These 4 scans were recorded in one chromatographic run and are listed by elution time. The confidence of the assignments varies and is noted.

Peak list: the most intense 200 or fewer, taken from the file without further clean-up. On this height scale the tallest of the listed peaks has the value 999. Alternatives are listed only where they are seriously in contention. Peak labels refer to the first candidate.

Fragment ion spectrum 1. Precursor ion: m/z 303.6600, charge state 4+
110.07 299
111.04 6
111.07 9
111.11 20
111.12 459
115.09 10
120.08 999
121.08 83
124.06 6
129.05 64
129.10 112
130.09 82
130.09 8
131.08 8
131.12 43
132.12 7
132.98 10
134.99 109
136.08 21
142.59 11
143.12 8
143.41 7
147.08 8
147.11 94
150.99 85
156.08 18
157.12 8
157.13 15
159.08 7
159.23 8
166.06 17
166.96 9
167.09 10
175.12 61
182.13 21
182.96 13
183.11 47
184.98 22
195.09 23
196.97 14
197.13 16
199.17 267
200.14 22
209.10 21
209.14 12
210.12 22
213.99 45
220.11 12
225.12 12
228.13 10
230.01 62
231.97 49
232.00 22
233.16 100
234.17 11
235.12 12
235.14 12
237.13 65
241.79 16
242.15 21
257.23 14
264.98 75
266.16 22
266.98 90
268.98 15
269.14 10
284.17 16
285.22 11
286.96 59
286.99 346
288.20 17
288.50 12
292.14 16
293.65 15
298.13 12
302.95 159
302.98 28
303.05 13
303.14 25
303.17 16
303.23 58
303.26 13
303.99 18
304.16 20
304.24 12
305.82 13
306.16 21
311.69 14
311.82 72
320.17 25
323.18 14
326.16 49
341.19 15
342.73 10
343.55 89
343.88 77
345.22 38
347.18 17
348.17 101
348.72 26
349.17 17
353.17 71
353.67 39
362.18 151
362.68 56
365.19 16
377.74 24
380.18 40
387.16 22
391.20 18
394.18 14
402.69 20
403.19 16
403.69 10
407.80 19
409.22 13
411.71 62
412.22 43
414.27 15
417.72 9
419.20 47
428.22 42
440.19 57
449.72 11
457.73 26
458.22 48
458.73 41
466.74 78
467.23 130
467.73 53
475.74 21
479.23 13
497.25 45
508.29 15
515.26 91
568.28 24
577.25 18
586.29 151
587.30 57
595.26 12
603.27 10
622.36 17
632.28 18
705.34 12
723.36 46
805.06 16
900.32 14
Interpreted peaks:
y1 +K	147.11
y2 +H	284.17
y2^2	142.59
y3 +G	341.19
y4 +S	428.22
y5 +S	515.26
y6 +A	586.29
y6^2	293.65
y7 +H	723.36
y7^2	362.18
y7^3	241.79
y8^2 +V	411.71
y1-H2O	129.10
y1-NH3	130.09
y2-H2O	266.16
y3-H2O	323.18
y5-H2O	497.25
y6-H2O	568.28
y7-H2O	705.34
y7-H2O^2	353.17
y9-H2O^2	467.23
a2	233.16
int. AS-CO	131.08
int. AS	159.08
int. GH-CO	167.09
int. GH	195.09
int. HA	209.10
int. VH-CO	209.14
int. VH	237.13
imm. H	110.07
imm. F	120.08
imm. H 13C	111.07
imm. F 13C	121.08
a2 13C	234.17
y7-H2O^2 13C	353.67
y7^2 13C	362.68
y8^2 13C	412.22
y9-H2O^2 13C	467.73
y6 13C	587.30
Sequence: FLQ(+0.98)VHASSGHK
Estimated probability: 0.60
Also possible: FLQVHASSGHK with an M+1 precursor (confidence 0.40)
Either deamidation, or the instrument picked a heavier isotope.
From protein: Protein pelota homolog (PELO, Q9BRX2); Protein's organism: Homo sapiens

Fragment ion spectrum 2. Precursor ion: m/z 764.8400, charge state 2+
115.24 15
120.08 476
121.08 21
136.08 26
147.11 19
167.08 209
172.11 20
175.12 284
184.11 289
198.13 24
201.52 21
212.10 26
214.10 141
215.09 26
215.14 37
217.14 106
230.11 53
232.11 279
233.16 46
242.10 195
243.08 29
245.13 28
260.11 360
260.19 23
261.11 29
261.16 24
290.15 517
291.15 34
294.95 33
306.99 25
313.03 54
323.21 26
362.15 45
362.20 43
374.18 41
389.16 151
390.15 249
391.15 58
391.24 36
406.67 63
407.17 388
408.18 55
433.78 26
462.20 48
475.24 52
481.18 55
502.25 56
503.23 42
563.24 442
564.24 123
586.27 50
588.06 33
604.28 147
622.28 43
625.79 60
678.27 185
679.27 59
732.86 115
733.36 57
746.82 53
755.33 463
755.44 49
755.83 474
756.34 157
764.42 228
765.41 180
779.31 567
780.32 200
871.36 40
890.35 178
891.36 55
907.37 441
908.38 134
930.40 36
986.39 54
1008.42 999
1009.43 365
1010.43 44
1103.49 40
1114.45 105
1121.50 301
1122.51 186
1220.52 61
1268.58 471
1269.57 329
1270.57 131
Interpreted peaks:
y1 +R	175.12
y2 +D	290.15
y4 +GD	462.20
y5 +T	563.24
y6 +D	678.27
y7 +T	779.31
y8 +Q	907.37
y9 +T	1008.42
y10 +L	1121.50
y11 +F	1268.58
b2 +QM	260.11
b3 +F	407.17
y8-NH3	890.35
y10-H2O	1103.49
y11-H2O^2	625.79
b2-H2O	242.10
b2-NH3	243.08
b3-H2O	389.16
b3-NH3	390.15
b4-H2O	502.25
b4-NH3	503.23
b5-NH3	604.28
b11-H2O	1220.52
a2	232.11
prec-H2O^2	755.33
prec-NH3^2	755.83
int. TQ-H2O	212.10
int. LT	215.14
int. TQ	230.11
int. FL-CO	233.16
int. FL	261.16
int. FLT	362.20
imm. F	120.08
imm. F 13C	121.08
b2 13C	261.11
y2 13C	291.15
b3-NH3 13C	391.15
b3 13C	408.18
y5 13C	564.24
y6 13C	679.27
prec-NH3^2 13C	756.34
y7 13C	780.32
y8 13C	908.38
y9 13C	1009.43
y9 13C2	1010.43
y10 13C	1122.51
y11 13C	1269.57
y11 13C2	1270.57
Sequence: QMFLTQTDTGDDR with an M+1 precursor
Estimated probability: 0.90
From protein: DNA-dependent protein kinase catalytic subunit (PRKDC, P78527); Protein's organism: Homo sapiens; Order not fixed by the main ion series: Q1-M2, G10-D11

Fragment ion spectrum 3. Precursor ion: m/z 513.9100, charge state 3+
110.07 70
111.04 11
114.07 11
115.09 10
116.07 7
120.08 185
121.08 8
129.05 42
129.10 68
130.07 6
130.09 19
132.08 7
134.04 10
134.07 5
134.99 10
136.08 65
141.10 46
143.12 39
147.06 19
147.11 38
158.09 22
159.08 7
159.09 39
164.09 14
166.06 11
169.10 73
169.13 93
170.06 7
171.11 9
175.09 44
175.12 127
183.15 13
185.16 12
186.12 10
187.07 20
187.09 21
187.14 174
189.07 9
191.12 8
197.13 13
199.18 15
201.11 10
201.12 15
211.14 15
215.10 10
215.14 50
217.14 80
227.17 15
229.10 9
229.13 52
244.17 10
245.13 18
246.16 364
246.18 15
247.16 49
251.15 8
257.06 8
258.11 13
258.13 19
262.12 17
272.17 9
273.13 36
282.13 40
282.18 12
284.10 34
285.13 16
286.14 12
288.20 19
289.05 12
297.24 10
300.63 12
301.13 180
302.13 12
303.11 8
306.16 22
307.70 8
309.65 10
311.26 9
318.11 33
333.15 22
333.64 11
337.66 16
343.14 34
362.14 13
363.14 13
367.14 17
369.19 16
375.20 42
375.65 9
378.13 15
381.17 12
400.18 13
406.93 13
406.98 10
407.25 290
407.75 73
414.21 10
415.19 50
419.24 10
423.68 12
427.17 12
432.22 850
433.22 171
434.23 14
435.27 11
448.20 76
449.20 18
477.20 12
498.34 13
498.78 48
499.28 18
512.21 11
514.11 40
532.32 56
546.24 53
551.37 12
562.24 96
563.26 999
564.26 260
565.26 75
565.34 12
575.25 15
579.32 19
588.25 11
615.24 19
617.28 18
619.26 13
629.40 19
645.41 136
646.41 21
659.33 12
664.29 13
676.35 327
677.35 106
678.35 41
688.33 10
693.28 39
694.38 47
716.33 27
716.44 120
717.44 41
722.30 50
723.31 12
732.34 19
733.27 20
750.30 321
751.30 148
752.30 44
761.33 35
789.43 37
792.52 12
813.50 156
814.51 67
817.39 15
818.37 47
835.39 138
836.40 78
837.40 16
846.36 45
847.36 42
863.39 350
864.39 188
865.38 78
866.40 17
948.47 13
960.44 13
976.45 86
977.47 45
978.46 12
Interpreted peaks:
y1 +R	175.12
y2 +A	246.16
y3 +E	375.20
y4 +G	432.22
y5 +M	563.26
y5^2	282.13
y6 +L	676.35
y7 +L	789.43
y12^2	688.33
b2 +YH	301.13
b3 +F	448.20
b4 +N	562.24
b5 +M	693.28
b6 +G	750.30
b7 +L	863.39
y1-NH3	158.09
y2-NH3	229.13
y4-H2O	414.21
y4-NH3	415.19
y5-NH3	546.24
b6-NH3	733.27
b6-NH3^2	367.14
b7-NH3	846.36
b7-NH3^2	423.68
a2	273.13
a6	722.30
a7	835.39
int. GL-CO	143.12
int. GE-CO	159.08
int. GL	171.11
int. GE	187.07
int. MG	189.07
int. LL-CO	199.18
int. LM-CO	217.14
int. LL	227.17
int. LM	245.13
int. GEA	258.11
int. FN	262.12
int. HF	285.13
int. NMG	303.11
int. MGE	318.11
imm. H	110.07
imm. F	120.08
imm. Y	136.08
imm. F 13C	121.08
y2 13C	247.16
b2 13C	302.13
y4 13C	433.22
y4 13C2	434.23
b3 13C	449.20
y5 13C	564.26
y5 13C2	565.26
y6 13C	677.35
y6 13C2	678.35
a6 13C	723.31
b6 13C	751.30
b6 13C2	752.30
a7 13C	836.40
a7 13C2	837.40
b7-NH3 13C	847.36
b7 13C	864.39
Sequence: YHFNMGLLMGEAR with an M+1 precursor
Estimated probability: 0.90
From protein: Glutamine--tRNA ligase (QARS1, P47897); Protein's organism: Homo sapiens; Order not fixed by the main ion series: none

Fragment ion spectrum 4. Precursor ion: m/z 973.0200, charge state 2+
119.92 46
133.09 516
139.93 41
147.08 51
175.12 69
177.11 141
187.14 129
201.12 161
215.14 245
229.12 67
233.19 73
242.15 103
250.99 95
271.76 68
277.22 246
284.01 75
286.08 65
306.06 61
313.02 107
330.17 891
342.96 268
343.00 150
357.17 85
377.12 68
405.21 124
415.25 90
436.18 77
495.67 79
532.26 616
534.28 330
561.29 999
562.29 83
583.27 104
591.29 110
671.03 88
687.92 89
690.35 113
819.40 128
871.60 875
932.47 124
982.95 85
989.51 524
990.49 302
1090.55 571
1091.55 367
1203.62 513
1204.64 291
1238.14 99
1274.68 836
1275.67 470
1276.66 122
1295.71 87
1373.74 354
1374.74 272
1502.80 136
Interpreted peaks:
y1 +R	175.12
y3 +TE	405.21
y4 +W	591.29
y5 +V	690.35
y6 +E	819.40
y7 +L	932.47
y8 +G	989.51
y9 +T	1090.55
y10 +L	1203.62
y11 +A	1274.68
y12 +V	1373.74
y13 +Q(+0.98)	1502.80
b2 +TL	215.14
b3 +D	330.17
a2	187.14
int. LD-CO	201.12
int. LD	229.12
y9 13C	1091.55
y12 13C	1374.74
Sequence: TLDIQ(+0.98)VALTGLEVWTER
Estimated probability: 0.80
Also possible: TLDIQVALTGLEVWTER with an M+1 precursor (confidence 0.20)
Either deamidation, or the instrument picked a heavier isotope.
From protein: Disintegrin and metalloproteinase domain-containing protein 33 (ADAM33, Q9BZ11); Protein's organism: Homo sapiens

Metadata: Sampled organism(s): Homo sapiens. The proteins were cleaved with trypsin. Fragmented using HCD.